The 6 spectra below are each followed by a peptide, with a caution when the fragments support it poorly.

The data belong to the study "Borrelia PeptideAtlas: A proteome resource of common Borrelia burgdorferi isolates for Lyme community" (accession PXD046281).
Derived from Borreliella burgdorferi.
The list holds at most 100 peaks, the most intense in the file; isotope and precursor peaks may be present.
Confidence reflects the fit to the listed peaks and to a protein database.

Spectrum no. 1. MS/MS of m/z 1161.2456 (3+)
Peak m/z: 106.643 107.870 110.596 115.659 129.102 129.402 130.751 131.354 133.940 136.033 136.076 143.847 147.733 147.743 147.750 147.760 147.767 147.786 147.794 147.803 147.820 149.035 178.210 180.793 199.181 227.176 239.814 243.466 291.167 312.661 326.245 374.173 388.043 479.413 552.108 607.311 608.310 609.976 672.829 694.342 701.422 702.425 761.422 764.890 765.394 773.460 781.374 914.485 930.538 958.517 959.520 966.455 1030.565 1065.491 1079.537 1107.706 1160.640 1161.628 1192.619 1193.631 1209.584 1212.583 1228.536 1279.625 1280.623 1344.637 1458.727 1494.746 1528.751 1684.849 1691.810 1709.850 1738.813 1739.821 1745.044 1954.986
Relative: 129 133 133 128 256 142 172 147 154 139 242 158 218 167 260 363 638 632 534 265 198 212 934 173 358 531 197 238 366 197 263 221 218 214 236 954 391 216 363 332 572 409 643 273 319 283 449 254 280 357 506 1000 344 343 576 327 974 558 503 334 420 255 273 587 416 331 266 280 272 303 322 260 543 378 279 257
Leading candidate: no reliable match

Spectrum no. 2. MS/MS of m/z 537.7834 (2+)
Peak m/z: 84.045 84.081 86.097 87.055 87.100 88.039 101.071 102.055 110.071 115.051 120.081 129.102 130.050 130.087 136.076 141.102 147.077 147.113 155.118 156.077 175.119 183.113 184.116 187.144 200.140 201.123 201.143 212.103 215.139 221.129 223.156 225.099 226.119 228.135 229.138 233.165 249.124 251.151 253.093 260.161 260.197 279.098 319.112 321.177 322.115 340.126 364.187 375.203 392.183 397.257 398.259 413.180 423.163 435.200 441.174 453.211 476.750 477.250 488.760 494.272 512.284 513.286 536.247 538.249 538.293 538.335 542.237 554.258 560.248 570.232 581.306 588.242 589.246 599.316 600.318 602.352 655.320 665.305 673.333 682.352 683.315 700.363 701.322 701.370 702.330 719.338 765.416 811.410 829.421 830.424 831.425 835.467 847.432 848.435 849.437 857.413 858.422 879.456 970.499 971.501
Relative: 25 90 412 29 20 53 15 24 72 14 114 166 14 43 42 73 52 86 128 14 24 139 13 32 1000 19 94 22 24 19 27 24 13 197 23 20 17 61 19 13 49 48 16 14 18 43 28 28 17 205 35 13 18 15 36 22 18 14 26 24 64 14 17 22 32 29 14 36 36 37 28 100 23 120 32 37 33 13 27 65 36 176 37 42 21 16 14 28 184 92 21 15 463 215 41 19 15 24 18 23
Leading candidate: NIFTSN[Deamidated]HLK [0.99]
Annotated peaks:
y1 +K: 147.11
y2 +L: 260.20
y3 +H: 397.26
y4 +N[Deamidated]: 512.28
y5 +S: 599.32
y6 +T: 700.36
y7 +F: 847.43
b2 +NI: 228.14
b3 +F: 375.20
y1-H2O: 129.10
y1-NH3: 130.09
y4-H2O: 494.27
y5-H2O: 581.31
y6-H2O: 682.35
y7-H2O: 829.42
a1: 87.06
a2: 200.14
internal-FT-CO: 221.13
internal-HL-CO: 223.16
internal-N[Deamidated]H-CO: 225.10
internal-FT: 249.12
internal-HL: 251.15
internal-N[Deamidated]H: 253.09
internal-SN[Deamidated]H-H2O: 322.12
internal-SN[Deamidated]H: 340.13
internal-TSN[Deamidated]H: 441.17
internal-SN[Deamidated]HL: 453.21
imm. K-NH3: 84.08
imm. L/I: 86.10
imm. H: 110.07
imm. F: 120.08
imm. L/I+i: 87.10
a2+i: 201.14
b2+i: 229.14
y3+i: 398.26
y4+i: 513.29
y5+i: 600.32
y6+i: 701.37
y7-H2O+i: 830.42
y7-H2O+2i: 831.43
y7+i: 848.44
y7+2i: 849.44

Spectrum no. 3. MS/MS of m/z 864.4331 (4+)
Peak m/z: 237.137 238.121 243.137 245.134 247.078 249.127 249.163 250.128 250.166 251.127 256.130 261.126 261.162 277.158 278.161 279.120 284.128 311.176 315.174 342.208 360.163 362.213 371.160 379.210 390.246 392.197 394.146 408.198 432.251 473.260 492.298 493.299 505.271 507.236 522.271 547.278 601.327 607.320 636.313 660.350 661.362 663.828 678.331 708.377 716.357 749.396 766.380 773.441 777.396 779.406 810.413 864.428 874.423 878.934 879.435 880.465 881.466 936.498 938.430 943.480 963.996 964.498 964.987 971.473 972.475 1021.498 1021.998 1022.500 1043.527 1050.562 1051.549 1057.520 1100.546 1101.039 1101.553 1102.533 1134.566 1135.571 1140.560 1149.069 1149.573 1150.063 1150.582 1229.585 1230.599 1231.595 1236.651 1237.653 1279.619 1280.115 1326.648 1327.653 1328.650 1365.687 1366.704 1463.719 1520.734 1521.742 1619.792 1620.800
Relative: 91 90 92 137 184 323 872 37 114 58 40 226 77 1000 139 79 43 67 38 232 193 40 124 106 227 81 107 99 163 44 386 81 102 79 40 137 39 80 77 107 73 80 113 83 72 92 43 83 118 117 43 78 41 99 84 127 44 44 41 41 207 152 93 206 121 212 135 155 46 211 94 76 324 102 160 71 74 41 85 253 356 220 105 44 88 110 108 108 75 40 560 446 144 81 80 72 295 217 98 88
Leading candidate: LYILDMFPYPSAN[Deamidated]GLHVGHPEGYTATDIFGR with an M+2 precursor [0.99]
Annotated peaks:
y3 +FGR: 379.21
y4 +I: 492.30
y5 +D: 607.32
y6 +T: 708.38
y7 +A: 779.41
y8 +T: 880.47
y9 +Y: 1043.53
y9^2: 522.27
y10 +G: 1100.55
y11 +E: 1229.59
y12 +P: 1326.65
y12^2: 663.83
y13 +H: 1463.72
y14 +G: 1520.73
y15 +V: 1619.79
y15^2: 810.41
y16^2 +H: 878.93
y18^2 +GL: 964.00
y19^2 +N[Deamidated]: 1021.50
y22^2 +PSA: 1149.07
y22^3: 766.38
y23^2 +Y: 1230.60
b2 +LY: 277.16
b3 +I: 390.25
b6 +LDM: 749.40
y22-NH3^2: 1140.56
a2: 249.16
internal-HV: 237.14
internal-PSA-H2O: 238.12
internal-FP: 245.13
internal-DM: 247.08
internal-MF-CO: 251.13
internal-PSA: 256.13
internal-PY: 261.13
internal-IF: 261.16
internal-MF: 279.12
internal-PEG: 284.13
internal-ILD: 342.21
internal-LDM: 360.16
internal-PSAN[Deamidated]: 371.16
internal-DMF: 394.15
internal-FPY: 408.20
internal-YILD: 505.27
internal-LDMF: 507.24
a2+i: 250.17
b2+i: 278.16
y4+i: 493.30
y16^2+i: 879.44
y8+i: 881.47
y18^2+i: 964.50
y18^2+2i: 964.99
y19^2+i: 1022.00
y19^2+2i: 1022.50
y10+i: 1101.55
y22^2+i: 1149.57
y22^2+2i: 1150.06
y22^2+3i: 1150.58
y12+i: 1327.65
y12+2i: 1328.65
y14+i: 1521.74
y15+i: 1620.80

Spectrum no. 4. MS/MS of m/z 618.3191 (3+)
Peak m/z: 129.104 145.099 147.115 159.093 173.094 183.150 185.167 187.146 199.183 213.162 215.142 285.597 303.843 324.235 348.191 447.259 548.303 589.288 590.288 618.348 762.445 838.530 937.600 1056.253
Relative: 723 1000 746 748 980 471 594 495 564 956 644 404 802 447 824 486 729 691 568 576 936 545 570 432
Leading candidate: none found

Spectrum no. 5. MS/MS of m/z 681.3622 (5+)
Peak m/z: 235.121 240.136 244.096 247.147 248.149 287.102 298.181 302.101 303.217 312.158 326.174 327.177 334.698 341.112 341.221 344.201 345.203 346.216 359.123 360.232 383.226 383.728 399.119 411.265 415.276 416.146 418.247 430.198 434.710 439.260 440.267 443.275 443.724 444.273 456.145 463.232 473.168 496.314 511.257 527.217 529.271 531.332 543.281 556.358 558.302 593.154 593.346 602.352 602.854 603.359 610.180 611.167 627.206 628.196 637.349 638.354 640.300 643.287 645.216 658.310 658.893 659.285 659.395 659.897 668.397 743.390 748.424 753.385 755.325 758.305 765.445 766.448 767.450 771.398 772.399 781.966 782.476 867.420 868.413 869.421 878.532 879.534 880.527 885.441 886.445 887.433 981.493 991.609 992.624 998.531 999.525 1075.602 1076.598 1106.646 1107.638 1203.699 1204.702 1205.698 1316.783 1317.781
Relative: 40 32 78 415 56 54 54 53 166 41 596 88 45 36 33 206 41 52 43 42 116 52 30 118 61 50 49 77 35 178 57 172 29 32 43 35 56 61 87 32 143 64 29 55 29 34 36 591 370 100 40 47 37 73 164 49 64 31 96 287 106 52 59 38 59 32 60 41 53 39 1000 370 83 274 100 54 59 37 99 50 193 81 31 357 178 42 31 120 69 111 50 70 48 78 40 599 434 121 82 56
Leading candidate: N[Deamidated]GEKVEINIGDNENDPVFVIPDILPHLDRK with an M+2 precursor [0.85] / N[Deamidated]GEKVEINIGDNEN[Deamidated]DPVFVIPDILPHLDRK with an M+1 precursor [0.10]
Deamidation and a 13C precursor both add about 1 Da.
Annotated peaks for the leading candidate:
y2 +RK: 303.22
y3 +D: 418.25
y4 +L: 531.33
y5 +H: 668.40
y5^2: 334.70
y6 +P: 765.45
y6^2: 383.23
y7 +L: 878.53
y8 +I: 991.61
y8^2: 496.31
y9 +D: 1106.65
y10 +P: 1203.70
y10^2: 602.35
y11 +I: 1316.78
y11^2: 658.89
y13^2 +FV: 781.97
b3 +N[Deamidated]GE: 302.10
b4 +K: 430.20
b5 +V: 529.27
b6 +E: 658.31
b7 +I: 771.40
b8 +N: 885.44
b9 +I: 998.53
y6-NH3: 748.42
y10-H2O^2: 593.35
b5-H2O: 511.26
b6-H2O: 640.30
b7-H2O: 753.39
b8-H2O: 867.42
b8-NH3: 868.41
b8-NH3^2: 434.71
b9-NH3: 981.49
internal-PH: 235.12
internal-NE: 244.10
internal-VF: 247.15
internal-GDN: 287.10
internal-DPV: 312.16
internal-IPD: 326.17
internal-DNE-H2O: 341.11
internal-INI: 341.22
internal-PVF: 344.20
internal-VFV: 346.22
internal-DNE: 359.12
internal-FVI: 360.23
internal-GDNE: 416.15
internal-IPDI: 439.26
internal-PVFV: 443.28
internal-PHLD: 463.23
internal-DNEN: 473.17
internal-PVFVI: 556.36
internal-VF+i: 248.15
internal-IPD+i: 327.18
internal-PVF+i: 345.20
y6^2+i: 383.73
internal-IPDI+i: 440.27
internal-PVFV+i: 444.27
y10^2+i: 602.85
y10^2+2i: 603.36
y11^2+i: 659.40
y11^2+2i: 659.90
y6+i: 766.45
y6+2i: 767.45
b7+i: 772.40
y13^2+i: 782.48
b8-NH3+i: 869.42
y7+i: 879.53
y7+2i: 880.53
b8+i: 886.45
b8+2i: 887.43
y8+i: 992.62
b9+i: 999.53
y9+i: 1107.64
y10+i: 1204.70
y10+2i: 1205.70
y11+i: 1317.78

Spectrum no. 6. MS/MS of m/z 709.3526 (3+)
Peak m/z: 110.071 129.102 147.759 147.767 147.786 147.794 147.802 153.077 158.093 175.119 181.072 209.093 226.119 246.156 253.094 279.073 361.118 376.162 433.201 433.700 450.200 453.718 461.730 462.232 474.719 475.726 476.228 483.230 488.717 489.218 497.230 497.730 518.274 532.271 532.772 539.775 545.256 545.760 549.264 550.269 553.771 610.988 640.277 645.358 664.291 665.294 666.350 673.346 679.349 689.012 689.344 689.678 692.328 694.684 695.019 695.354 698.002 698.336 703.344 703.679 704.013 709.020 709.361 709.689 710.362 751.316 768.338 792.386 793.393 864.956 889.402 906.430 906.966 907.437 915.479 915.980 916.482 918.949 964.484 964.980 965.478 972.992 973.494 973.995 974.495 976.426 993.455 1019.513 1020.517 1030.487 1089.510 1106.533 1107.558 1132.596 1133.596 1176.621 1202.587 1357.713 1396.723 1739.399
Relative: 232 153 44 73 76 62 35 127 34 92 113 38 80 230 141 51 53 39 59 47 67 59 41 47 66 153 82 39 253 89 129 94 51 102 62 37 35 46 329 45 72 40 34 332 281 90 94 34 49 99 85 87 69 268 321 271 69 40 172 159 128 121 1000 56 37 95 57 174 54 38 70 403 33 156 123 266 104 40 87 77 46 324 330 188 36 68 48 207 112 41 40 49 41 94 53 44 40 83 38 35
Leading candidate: [Acetyl]-HDTSRQ[Deamidated]PQLLNKDSSEAR with an M+1 precursor [0.90]
Annotated peaks:
y1 +R: 175.12
y2 +A: 246.16
y4 +SE: 462.23
y5 +S: 549.26
y6 +D: 664.29
y7 +K: 792.39
y8 +N: 906.43
y8^2: 453.72
y9 +L: 1019.51
y10 +L: 1132.60
y12 +PQ: 1357.71
y12^2: 679.35
y16^2: 915.98
y16^3: 610.99
b6: 768.34
b7^2 +P: 433.20
b8 +Q: 993.46
b8^2: 497.23
b9 +L: 1106.53
b9^2: 553.77
y1-NH3: 158.09
y8-NH3: 889.40
y16-H2O^2: 906.97
y17-H2O^2: 964.48
b8-NH3: 976.43
b8-NH3^2: 488.72
b9-NH3: 1089.51
b9-NH3^2: 545.26
b10-NH3: 1202.59
p-NH3^3: 703.34
p^3: 709.02
internal-PQ: 226.12
imm. H: 110.07
b7^2+i: 433.70
b8-NH3^2+i: 489.22
b8^2+i: 497.73
b9-NH3^2+i: 545.76
y5+i: 550.27
y6+i: 665.29
p-NH3^3+i: 703.68
p-NH3^3+2i: 704.01
p^3+i: 709.36
p^3+2i: 709.69
y7+i: 793.39
y8+i: 907.44
y16^2+i: 916.48
y17-H2O^2+i: 964.98
y17-H2O^2+2i: 965.48
y9+i: 1020.52
y10+i: 1133.60